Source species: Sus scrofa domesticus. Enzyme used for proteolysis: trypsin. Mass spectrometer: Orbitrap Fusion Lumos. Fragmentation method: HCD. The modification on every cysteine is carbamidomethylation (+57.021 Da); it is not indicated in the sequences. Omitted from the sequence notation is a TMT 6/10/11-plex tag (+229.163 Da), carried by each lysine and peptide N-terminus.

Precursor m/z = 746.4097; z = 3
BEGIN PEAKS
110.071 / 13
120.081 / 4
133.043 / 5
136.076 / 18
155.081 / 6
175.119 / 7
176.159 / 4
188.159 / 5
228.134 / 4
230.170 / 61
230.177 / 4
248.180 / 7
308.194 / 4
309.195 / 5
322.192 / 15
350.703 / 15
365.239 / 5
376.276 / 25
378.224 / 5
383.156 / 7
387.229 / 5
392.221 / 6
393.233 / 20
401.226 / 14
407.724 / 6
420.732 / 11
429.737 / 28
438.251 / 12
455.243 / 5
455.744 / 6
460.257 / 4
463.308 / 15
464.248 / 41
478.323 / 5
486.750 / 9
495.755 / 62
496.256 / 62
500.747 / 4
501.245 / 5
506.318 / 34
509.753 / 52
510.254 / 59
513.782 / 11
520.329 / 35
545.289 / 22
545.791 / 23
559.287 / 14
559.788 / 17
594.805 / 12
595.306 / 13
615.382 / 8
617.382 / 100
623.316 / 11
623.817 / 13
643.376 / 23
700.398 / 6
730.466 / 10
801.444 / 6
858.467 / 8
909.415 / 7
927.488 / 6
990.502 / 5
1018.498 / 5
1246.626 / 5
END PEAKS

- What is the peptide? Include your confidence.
  YLHGTGCVAGVYLPGSK
Assignment confidence: 0.99

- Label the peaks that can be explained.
  110.07 [imm. H]; 133.04 [imm. C(cam)]; 136.08 [imm. Y]; 155.08 [int. PG]; 228.13 [int. VAG]; 230.17 [cleaved tag]; 309.20 [y(4)²⁺]; 322.19 [b(3)²⁺]; 350.70 [b(4)²⁺]; 365.24 [a(1)]; 376.28 [y(1)]; 392.22 [b(5)-H2O²⁺]; 393.23 [b(1)]; 401.23 [b(5)²⁺]; 420.73 [b(6)-H2O²⁺]; 429.74 [b(6)²⁺]; 463.31 [y(2)]; 478.32 [a(2)]; 500.75 [b(7)-H2O²⁺]; 501.25 [b(7)-H2O²⁺ 13C]; 506.32 [b(2)]; 509.75 [b(7)²⁺]; 510.25 [b(7)²⁺ 13C]; 520.33 [y(3)]; 559.29 [b(8)²⁺]; 559.79 [b(8)²⁺ 13C]; 594.81 [b(9)²⁺]; 595.31 [b(9)²⁺ 13C]; 615.38 [a(3)]; 617.38 [y(4)]; 623.32 [b(10)²⁺]; 623.82 [b(10)²⁺ 13C]; 643.38 [b(3)]; 700.40 [b(4)]; 730.47 [y(5)]; 801.44 [b(5)]; 858.47 [b(6)]; 990.50 [a(7)]; 1018.50 [b(7)]

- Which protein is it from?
  Plectin (A0A8D0NHE9), residues 4444 to 4460 (other genes whose proteins hold it: 28).

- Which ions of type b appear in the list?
  b1, b2, b3, b4, b5, b6, b7, b8, b9 and b10.

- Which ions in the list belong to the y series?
  y1, y2, y3, y4 and y5.